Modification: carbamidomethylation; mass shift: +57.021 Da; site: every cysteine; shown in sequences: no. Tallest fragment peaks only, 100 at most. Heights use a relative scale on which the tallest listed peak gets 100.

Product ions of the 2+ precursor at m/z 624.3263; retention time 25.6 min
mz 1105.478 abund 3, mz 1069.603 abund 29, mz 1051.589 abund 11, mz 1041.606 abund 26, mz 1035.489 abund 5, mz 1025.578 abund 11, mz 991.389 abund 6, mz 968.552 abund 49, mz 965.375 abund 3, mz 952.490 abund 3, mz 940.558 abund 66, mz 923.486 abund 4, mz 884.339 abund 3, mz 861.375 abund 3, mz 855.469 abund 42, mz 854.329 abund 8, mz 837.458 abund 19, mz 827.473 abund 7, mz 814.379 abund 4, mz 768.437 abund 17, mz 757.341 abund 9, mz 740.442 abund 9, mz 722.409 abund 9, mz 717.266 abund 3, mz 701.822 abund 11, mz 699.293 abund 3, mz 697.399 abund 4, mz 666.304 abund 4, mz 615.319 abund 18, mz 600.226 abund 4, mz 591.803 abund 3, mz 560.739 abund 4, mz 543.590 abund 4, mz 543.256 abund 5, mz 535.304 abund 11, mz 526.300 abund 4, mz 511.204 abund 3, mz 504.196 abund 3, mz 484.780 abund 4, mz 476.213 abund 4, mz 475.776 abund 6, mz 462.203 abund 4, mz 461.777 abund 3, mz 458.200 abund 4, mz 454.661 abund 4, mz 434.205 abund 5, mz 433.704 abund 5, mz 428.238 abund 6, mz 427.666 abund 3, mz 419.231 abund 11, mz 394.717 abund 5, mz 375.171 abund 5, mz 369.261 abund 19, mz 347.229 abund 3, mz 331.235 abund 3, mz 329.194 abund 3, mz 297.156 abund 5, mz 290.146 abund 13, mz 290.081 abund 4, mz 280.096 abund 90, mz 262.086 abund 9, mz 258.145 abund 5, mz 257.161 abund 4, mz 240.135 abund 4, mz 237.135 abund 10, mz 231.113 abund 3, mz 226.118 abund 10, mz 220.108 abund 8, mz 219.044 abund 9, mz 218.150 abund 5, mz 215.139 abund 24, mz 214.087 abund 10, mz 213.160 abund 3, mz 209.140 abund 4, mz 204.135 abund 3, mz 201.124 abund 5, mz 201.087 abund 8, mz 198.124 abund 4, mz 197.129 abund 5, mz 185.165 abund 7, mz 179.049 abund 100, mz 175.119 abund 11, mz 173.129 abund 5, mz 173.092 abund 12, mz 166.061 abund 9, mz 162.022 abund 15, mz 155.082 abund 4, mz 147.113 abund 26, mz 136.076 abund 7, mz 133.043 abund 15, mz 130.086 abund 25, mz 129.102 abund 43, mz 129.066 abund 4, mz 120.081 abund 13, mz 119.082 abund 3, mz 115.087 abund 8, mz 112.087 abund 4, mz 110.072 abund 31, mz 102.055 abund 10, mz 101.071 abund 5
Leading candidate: VLRPGSSASLTC
How sure: very strong
Formula: C51H90N16O18S | Calculated monoisotopic mass: 1246.6340 Da | Mass error: +3.3 ppm
Fragment assignments: {"y_1": 179.049, "y_2": 280.096, "a_10": 940.558, "b_10": 968.552, "b_9": 855.469, "b_11": 1069.603, "a_11": 1041.606, "internal LT": 215.139, "b_9-H2O": 837.458, "b_3": 369.261, "parent-H2O^2": 615.319, "b_8": 768.437, "Imm-C(cam)": 133.043, "b_11^2": 535.304, "b_9-H2O^2": 419.231, "b_11-H2O": 1051.589, "a_8": 740.442, "y_2-H2O": 262.086, "a_9": 827.473, "a_2": 185.165, "b_9^2": 428.238, "b_10-H2O^2": 475.776, "internal SL": 201.124, "internal LT-H2O": 197.129, "y_10": 1035.489, "internal SL-CO": 173.129, "y_3-H2O": 375.171, "b_7": 697.399, "b_11-H2O^2": 526.300, "b_10^2": 484.780, "internal PG": 155.082, "y_4-H2O": 462.203, "Imm-R-NH3": 112.087, "y_9-H2O": 861.375, "b_2": 213.160}

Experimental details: Proteolytic enzyme: trypsin. Note that the instrument was Q Exactive HF-X.